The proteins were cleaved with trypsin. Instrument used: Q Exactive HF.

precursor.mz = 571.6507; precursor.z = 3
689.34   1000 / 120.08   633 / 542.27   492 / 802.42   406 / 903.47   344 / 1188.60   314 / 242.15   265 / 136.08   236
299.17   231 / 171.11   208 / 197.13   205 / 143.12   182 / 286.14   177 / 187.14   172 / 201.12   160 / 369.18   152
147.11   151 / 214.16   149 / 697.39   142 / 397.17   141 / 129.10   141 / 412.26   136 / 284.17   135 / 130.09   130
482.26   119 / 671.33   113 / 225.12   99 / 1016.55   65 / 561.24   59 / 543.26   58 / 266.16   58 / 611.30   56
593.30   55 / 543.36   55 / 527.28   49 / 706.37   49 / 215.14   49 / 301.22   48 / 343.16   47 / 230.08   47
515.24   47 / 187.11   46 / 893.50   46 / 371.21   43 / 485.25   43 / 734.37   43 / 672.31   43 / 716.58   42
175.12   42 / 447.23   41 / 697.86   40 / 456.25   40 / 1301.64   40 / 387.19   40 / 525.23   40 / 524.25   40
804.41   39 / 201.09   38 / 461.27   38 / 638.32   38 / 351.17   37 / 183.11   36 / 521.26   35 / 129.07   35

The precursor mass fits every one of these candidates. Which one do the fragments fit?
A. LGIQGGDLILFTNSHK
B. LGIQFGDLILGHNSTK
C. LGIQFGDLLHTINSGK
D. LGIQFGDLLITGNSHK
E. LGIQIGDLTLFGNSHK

E, sequence LGIQIGDLTLFGNSHK. Matching the b and y ions to the spectrum gives 6 for A, 4 for B, 3 for C, 7 for D and 13 for E.

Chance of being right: 99%
Interpreted peaks: 147.11 (y1) | 284.17 (y2) | 371.21 (y3) | 485.25 (y4) | 542.27 (y5) | 689.34 (y6) | 802.42 (y7) | 903.47 (y8) | 1016.55 (y9) | 1188.60 (y11) | 171.11 (b2) | 412.26 (b4) | 697.39 (b7) | 129.10 (y1-H2O) | 130.09 (y1-NH3) | 266.16 (y2-H2O) | 524.25 (y5-H2O) | 525.23 (y5-NH3) | 671.33 (y6-H2O) | 672.31 (y6-NH3) | 706.37 (y13-H2O^2) | 893.50 (b9-H2O) | 143.12 (a2) | 187.14 (int. LT-CO) | 197.13 (int. LT-H2O) | 214.16 (int. IQ-CO) | 215.14 (int. LT) | 242.15 (int. IQ) | 286.14 (int. IGD) | 299.17 (int. GIQ) | 387.19 (int. GDLT) | 120.08 (F immonium)